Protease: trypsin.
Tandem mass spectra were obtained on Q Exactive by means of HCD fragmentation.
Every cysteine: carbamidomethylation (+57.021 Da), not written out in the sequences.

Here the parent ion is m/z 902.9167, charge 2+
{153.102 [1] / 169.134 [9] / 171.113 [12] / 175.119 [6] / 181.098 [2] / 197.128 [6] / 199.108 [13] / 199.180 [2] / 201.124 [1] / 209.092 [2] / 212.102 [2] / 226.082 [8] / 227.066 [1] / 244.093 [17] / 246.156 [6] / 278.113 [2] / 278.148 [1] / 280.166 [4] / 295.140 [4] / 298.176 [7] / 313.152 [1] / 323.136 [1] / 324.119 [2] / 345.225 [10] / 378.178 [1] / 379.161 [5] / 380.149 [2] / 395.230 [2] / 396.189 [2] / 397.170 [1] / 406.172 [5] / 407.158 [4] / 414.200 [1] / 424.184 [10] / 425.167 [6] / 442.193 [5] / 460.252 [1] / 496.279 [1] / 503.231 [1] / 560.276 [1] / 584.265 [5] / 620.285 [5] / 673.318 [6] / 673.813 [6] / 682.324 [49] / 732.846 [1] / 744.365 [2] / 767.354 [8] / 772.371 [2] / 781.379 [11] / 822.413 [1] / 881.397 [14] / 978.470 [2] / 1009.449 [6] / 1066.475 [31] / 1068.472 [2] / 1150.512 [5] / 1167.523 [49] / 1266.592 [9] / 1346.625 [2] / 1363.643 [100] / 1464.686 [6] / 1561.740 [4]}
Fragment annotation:
175.119 → y1
246.156 → y2
345.225 → y3
460.252 → y4
620.285 → y5
767.354 → y6
881.397 → y7
1009.449 → y8
1066.475 → y9
1167.523 → y10
584.265 → y10^2
1266.592 → y11
1363.643 → y12
682.324 → y12^2
1464.686 → y13
732.846 → y13^2
1561.740 → y14
781.379 → y14^2
244.093 → b2
442.193 → b4
1346.625 → y12-NH3
673.318 → y12-H2O^2
673.813 → y12-NH3^2
772.371 → y14-H2O^2
226.082 → b2-H2O
227.066 → b2-NH3
323.136 → b3-H2O
324.119 → b3-NH3
424.184 → b4-H2O
425.167 → b4-NH3
313.152 → a3
414.200 → a4
169.134 → int(PV-CO)
171.113 → int(VA)
181.098 → int(PT-H2O)
197.128 → int(PV)
199.108 → int(PT)
201.124 → int(VT)
212.102 → int(NP)
280.166 → int(TPV-H2O)
298.176 → int(TPV)
395.230 → int(PTPV)
496.279 → int(PTPVT)
Candidate peptides: {"ENPTPVTGQNFCDVAR": "firm"}
Elemental formula: C75H117N23O27S
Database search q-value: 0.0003
Peptide ends: one end was not made by the enzyme
Order not shown by the fragments: E1-N2